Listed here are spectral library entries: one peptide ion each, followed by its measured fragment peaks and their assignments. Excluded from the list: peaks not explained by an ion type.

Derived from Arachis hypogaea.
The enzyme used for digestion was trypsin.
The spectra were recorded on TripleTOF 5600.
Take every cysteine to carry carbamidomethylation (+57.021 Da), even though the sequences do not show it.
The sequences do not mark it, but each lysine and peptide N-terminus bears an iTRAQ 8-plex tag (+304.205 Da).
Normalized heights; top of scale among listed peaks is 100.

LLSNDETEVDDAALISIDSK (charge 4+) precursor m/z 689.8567
305.212 58 whole tag
373.139 36 internal-DDAA
418.303 59 b1
451.322 83 y1
531.382 90 b2
538.342 54 y2
618.415 31 b3
653.390 69 y3
847.489 29 b5
853.493 100 y5
966.573 40 y6
976.537 29 b6
1060.543 28 b7-NH3
1206.627 48 b8
Confidence: 0.99

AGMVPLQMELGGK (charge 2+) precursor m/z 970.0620
305.214 9 whole tag
376.251 15 b1
433.268 8 b2
451.318 13 y1
536.317 9 a3
564.314 19 b3
565.360 13 y3
635.383 6 a4
663.380 31 b4
938.521 6 y6
1001.586 7 b7
1261.657 6 b9
1374.739 7 b10
1939.086 100 parent
Confidence: 0.99

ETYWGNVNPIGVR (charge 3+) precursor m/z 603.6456
136.076 38 immonium Y
159.093 100 immonium W
175.119 34 y1
271.141 8 internal-GNV
305.213 19 whole tag
311.173 8 internal-VNP
314.178 9 y3-NH3
331.206 17 y3
406.256 15 a1
434.254 39 b1
444.298 13 y4
507.307 11 a2
517.297 33 b2-H2O
524.317 13 y5-NH3
535.300 40 b2
541.351 75 y5
655.398 38 y6
670.365 29 a3
680.366 7 b3-H2O
698.368 43 b3
754.466 15 y7
868.502 8 y8
941.460 10 b5
1055.515 9 b6
1111.611 8 y10
Confidence: 0.99